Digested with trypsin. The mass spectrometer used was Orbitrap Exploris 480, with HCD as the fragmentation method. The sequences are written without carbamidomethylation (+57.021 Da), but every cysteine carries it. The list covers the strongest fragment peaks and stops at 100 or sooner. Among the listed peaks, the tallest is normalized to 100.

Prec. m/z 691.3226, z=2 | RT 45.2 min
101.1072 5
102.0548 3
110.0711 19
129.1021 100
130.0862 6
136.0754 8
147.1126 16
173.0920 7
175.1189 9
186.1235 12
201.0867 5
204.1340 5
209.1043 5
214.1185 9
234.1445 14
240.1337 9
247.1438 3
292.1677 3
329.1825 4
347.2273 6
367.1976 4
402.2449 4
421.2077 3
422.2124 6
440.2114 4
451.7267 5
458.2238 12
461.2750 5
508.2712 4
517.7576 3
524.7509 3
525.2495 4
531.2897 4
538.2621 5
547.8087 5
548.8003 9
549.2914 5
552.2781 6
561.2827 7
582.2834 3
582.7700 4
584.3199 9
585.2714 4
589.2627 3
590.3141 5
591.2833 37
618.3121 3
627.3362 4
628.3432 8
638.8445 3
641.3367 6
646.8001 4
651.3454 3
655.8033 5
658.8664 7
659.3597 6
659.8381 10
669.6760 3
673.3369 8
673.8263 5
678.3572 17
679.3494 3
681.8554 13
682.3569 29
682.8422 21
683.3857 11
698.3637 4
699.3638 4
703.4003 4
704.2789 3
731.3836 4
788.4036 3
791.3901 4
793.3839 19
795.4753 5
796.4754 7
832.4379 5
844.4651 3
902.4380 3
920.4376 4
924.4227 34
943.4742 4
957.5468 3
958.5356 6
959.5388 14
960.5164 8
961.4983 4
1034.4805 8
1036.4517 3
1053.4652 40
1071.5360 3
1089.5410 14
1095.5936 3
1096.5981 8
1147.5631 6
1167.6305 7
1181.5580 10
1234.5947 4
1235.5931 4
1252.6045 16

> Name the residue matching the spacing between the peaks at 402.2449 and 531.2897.
A residue mass of 129.0426, that of glutamate (E), matches the observed gap of 129.0448.

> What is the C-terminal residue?
R, arginine.

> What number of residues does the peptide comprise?
The peptide is 11 residues long.

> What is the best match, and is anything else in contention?
1. AEKEMDFEQVR	secure, 99%

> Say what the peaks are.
{"101.1072": "imm(K)", "102.0548": "imm(E)", "173.0920": "a2", "175.1189": "y1", "201.0867": "b2", "329.1825": "b3", "402.2449": "y3", "440.2114": "b4-18", "458.2238": "b4", "531.2897": "y4", "582.2834": "y9-18^2", "582.7700": "y9-17^2", "589.2627": "b5", "591.2833": "y9^2", "646.8001": "y10-18^2", "655.8033": "y10^2", "678.3572": "y5", "793.3839": "y6", "924.4227": "y7", "1053.4652": "y8", "1181.5580": "y9"}

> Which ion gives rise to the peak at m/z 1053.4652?
The signal at m/z 1053.4652 corresponds to y8, namely the last 8 residues (EMDFEQVR), charge 1+.